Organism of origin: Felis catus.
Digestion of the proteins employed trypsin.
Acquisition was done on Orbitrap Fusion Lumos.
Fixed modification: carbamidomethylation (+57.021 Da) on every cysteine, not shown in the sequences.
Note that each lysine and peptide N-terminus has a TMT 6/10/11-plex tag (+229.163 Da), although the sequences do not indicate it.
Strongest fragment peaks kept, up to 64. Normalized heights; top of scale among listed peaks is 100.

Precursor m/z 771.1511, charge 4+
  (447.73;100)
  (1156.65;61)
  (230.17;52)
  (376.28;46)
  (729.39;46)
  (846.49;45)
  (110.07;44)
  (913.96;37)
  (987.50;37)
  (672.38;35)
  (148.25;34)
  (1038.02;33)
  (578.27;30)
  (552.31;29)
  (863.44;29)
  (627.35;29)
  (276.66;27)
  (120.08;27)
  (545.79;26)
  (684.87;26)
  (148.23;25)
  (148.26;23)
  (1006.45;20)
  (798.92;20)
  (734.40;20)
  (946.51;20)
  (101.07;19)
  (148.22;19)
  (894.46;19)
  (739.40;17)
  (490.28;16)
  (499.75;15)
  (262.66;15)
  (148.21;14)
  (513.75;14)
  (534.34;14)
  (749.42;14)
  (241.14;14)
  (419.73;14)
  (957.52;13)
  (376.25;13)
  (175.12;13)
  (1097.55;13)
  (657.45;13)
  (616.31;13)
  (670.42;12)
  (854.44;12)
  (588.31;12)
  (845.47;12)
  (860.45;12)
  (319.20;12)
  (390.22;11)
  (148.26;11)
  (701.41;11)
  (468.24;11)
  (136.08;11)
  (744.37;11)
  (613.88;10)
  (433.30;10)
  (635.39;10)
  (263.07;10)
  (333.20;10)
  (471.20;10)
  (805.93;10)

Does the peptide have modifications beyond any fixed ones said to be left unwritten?
None to report.

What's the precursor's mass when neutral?
First m/z − 1.00728, then × 4: 3080.575 Da.

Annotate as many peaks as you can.
| m/z | ion |
|---|---|
| 376.28 | y1 |
| 627.35 | y6^2 |
| 684.87 | y7^2 |
| 734.40 | y8^2 |
| 798.92 | y9^2 |
| 863.44 | y10^2 |
| 913.96 | y11^2 |
| 987.50 | y12^2 |
| 1038.02 | y13^2 |
| 241.14 | b3^2 |
| 552.31 | b4 |
| 276.66 | b4^2 |
| 333.20 | b5^2 |
| 390.22 | b6^2 |
| 894.46 | b7 |
| 447.73 | b7^2 |
| 854.44 | y10-18^2 |
| 545.79 | b9-18^2 |
| 110.07 | H immonium |
| 120.08 | F immonium |
| 230.17 | tag ion |

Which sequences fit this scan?
GHGAINDLTFTEEVDMKEMEK, probability 99%

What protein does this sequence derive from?
Inter-alpha-trypsin inhibitor heavy chain H3 (ITIH3, A0ABI8ADJ3), residues 514 to 534.